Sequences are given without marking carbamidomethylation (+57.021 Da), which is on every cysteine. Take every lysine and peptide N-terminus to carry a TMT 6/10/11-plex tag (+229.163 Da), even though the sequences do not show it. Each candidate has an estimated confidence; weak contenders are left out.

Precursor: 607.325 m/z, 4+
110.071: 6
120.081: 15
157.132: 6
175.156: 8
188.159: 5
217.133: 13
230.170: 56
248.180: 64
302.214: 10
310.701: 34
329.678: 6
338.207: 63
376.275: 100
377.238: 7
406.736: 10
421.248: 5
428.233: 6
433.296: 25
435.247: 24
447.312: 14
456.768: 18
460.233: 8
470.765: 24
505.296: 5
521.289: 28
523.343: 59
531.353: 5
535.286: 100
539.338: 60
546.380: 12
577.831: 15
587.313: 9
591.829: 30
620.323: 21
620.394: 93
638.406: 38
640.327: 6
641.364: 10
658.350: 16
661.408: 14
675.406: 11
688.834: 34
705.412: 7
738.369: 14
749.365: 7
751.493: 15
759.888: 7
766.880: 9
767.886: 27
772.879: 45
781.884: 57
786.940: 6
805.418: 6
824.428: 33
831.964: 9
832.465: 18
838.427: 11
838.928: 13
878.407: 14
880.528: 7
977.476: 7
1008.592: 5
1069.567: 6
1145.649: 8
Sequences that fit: {"FQDEEVQRDVSIMPFK": 0.99}
PTMs: only the fixed ones
Monoisotopic mass: 2425.2717 Da
Share of listed intensity explained: 42%
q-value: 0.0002
Neutral mass: 2425.271 Da
Peak identities: y1 at 376.275; y2 at 523.343; y3 at 620.394; y3²⁺ at 310.701; b1 at 377.238; b2 at 505.296; b3 at 620.323; b4 at 749.365; b5 at 878.407; b6 at 977.476; b9²⁺ at 688.834; b10²⁺ at 738.369; b11²⁺ at 781.884; b12²⁺ at 838.427; b11-H2O²⁺ at 772.879; imm. F at 120.081; tag ion at 230.170; b12²⁺ iso1 at 838.928
Probably mixed in: HGYAFNELDLGK, charge 3, m/z 608.00; its peaks: y2 at 433.296; y3 at 546.380; b3 at 587.313; b4 at 658.350; y4 at 661.408; b5 at 805.418

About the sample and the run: Digestion: trypsin.